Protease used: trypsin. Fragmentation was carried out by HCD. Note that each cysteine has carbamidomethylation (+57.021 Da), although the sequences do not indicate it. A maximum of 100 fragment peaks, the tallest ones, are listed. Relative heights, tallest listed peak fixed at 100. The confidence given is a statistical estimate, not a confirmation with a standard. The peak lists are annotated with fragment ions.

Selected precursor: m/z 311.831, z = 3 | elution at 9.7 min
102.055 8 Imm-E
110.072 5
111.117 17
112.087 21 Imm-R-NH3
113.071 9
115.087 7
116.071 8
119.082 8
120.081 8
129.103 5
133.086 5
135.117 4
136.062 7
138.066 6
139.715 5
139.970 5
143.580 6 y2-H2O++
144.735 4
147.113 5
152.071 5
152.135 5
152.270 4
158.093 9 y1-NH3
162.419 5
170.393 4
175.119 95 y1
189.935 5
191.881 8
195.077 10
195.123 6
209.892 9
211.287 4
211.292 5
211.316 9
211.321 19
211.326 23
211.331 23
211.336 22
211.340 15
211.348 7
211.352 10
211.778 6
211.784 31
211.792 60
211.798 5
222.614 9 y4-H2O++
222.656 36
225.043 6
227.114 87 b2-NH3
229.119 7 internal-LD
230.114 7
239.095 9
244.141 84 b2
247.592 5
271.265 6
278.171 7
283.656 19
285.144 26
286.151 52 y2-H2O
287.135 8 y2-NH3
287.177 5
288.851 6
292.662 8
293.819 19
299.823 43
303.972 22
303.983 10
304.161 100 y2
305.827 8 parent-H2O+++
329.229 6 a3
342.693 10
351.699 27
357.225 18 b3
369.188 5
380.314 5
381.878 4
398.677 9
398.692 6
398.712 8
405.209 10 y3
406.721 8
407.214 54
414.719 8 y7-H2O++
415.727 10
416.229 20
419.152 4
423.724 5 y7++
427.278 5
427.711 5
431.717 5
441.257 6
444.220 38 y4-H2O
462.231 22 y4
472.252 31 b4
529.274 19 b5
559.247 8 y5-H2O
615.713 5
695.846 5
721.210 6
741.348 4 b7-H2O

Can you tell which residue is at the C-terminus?
Arginine (R)

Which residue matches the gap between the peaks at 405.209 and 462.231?
The gap equals 57.022 and corresponds to glycine (G), which has a residue mass of 57.021.

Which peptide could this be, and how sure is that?
SRLDGTER, confident, 99%

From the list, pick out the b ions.
b2, b3, b4 and b5.

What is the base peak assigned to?
The m/z 304.161 peak is y2, meaning the last 2 residues (ER), charge 1+.

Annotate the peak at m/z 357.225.
The peak at m/z 357.225 belongs to b3, i.e. the first 3 residues (SRL), charge 1+.

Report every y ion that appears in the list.
y1, y2, y3, y4 and y7.